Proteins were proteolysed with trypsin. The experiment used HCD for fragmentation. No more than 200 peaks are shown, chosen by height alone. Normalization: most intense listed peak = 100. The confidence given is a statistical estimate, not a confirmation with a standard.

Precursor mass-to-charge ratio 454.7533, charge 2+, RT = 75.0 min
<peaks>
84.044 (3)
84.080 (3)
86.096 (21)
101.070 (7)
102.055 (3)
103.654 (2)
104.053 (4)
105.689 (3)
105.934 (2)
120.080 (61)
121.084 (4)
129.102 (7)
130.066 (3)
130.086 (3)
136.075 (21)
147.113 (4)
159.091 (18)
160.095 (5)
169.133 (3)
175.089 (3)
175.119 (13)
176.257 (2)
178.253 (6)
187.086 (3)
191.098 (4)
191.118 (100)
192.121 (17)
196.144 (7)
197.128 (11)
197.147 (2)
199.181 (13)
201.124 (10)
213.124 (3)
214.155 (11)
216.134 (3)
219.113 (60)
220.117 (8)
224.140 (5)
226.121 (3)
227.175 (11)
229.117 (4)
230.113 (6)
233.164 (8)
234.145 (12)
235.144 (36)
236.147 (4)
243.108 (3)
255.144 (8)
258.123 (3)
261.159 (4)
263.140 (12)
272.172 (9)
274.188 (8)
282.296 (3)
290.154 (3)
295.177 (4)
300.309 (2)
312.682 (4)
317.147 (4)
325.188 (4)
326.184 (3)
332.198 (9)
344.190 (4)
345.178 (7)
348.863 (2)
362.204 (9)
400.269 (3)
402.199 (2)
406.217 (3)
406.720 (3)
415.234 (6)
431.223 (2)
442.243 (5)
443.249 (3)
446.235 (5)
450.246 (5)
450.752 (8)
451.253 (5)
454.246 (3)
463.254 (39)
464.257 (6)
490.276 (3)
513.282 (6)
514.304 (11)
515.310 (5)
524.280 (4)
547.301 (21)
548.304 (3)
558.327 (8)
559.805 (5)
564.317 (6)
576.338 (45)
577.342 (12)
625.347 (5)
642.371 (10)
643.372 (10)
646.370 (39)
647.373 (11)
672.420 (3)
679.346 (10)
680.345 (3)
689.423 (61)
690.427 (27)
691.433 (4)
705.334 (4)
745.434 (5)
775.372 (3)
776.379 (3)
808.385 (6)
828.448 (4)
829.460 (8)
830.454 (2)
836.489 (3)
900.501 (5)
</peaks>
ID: YVVGFAPR [confident]
Mods: none | Molecular formula: C44H65N11O10 | Calculated monoisotopic mass: 907.4916 Da | Precursor mass error: +0.5 ppm | Share of listed intensity explained: 24% | Backbone bonds with an ion: 6 of 7 | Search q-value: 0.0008 | Precursor neutral mass: 907.492 Da | Order not fixed by the main ion series: F5-A6
Explained peaks:
175.119: y1
272.172: y2
490.276: y4
547.301: y5
646.370: y6
745.434: y7
263.140: b2
362.204: b3
255.144: y2-NH3
326.184: y3-NH3
235.144: a2
446.235: precursor-NH3(2+)
120.080: immonium F
136.075: immonium Y
121.084: immonium F iso1
236.147: a2 iso1
548.304: y5 iso1
647.373: y6 iso1